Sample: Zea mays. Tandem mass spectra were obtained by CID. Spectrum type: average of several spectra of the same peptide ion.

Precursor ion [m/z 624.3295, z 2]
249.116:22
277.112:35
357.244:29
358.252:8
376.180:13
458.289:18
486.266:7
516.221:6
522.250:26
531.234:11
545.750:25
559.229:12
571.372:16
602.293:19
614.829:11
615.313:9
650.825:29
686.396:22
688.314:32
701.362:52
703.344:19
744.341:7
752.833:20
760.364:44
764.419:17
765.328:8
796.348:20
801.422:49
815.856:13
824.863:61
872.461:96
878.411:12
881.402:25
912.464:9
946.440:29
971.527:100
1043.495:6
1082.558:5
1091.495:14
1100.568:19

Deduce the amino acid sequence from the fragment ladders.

The precursor appears at m/z 624.3295 with charge 2+; its neutral mass is 1246.644 Da.

y-ion ladder, read starting at the C-terminus, from H2O plus a proton (19.018):
y? 357.244: +338.226 = a gap that this step does not resolve
y? 458.289: +101.045 = T
y? 571.372: +113.083 = L/I
y? 686.396: +115.024 = D
y? 801.422: +115.026 = D
y? 872.461: +71.039 = A
y? 971.527: +99.066 = V
y? 1100.568: +129.041 = E
Going from the last y ion to the whole peptide (MH+): 147.08 = F

Here is the b series, read from the N-terminus and starting from a proton (1.007):
b2 277.112: +276.105 = maybe E + F; order not shown
b3 376.180: +99.068 = V

From these steps alone: FEVADDLT{338.226}. L is written for L/I.

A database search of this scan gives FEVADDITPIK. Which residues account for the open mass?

338.226: PIK, 338.232 by calculation
Whole peptide: calculated 1246.645 Da, measured 1246.644.

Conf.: firm
What each peak is: 249.116 a2; 277.112 b2; 357.244 y3; 358.252 y3 isotope; 376.180 b3; 458.289 y4; 486.266 y9^2; 571.372 y5; 615.313 p-H2O^2; 686.396 y6; 801.422 y7; 872.461 y8; 971.527 y9; 1082.558 y10-H2O; 1100.568 y10